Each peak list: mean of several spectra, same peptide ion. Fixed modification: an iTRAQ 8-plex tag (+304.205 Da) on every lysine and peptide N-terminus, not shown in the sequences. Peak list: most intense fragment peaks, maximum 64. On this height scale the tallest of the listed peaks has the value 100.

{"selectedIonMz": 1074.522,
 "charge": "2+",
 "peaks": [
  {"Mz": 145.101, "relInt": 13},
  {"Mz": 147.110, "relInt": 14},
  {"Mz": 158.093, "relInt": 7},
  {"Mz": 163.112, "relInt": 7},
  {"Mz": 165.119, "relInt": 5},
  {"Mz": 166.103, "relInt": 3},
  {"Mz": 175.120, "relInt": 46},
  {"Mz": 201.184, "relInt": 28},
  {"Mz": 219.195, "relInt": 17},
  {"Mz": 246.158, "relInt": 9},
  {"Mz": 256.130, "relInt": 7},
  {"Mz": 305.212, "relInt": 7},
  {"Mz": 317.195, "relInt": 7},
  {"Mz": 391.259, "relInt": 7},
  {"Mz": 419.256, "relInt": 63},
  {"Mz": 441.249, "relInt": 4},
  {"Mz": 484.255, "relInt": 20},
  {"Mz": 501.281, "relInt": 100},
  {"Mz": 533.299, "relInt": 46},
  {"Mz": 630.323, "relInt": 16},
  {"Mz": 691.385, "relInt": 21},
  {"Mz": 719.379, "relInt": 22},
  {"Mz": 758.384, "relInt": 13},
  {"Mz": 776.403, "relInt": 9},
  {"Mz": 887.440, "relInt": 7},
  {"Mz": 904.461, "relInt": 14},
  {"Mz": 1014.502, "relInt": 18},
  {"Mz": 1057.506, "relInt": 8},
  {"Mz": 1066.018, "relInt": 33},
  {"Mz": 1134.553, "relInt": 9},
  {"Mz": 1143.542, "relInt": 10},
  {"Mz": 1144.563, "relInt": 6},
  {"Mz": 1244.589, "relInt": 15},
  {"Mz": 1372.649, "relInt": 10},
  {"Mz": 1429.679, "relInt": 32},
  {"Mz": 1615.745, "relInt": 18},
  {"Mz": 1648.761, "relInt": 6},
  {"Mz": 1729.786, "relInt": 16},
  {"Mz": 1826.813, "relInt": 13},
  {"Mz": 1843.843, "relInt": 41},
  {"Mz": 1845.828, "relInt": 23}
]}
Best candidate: NNWGQTEQQQEPSAAR [99%]
PTMs: only the fixed ones; Elemental formula: C82[13C]7H138N29[15N]O32; From protein: ATP-dependent protease ATPase subunit HslU (hslU, P0A6H5); Taxon: Escherichia coli
Annotation: 501.281 -> y5; 419.256 -> b1; 175.120 -> y1; 533.299 -> b2; 1066.018 -> precursor-NH3++; 1429.679 -> y13; 719.379 -> b3; 691.385 -> a3; 484.255 -> y5-NH3; 1014.502 -> y9; 1615.745 -> y14; 1729.786 -> y15; 630.323 -> y6; 1244.589 -> y11; 904.461 -> b5; 758.384 -> y7; 1372.649 -> y12; 1143.542 -> y10; 246.158 -> y2; 776.403 -> b4; 1134.553 -> b7; 887.440 -> b5-NH3; 305.212 -> whole tag; 391.259 -> a1; 158.093 -> y1-NH3; 256.130 -> internal-PSA; 317.195 -> y3; 1144.563 -> y10 iso1

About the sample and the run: Organism: Escherichia coli. Fragmentation = HCD.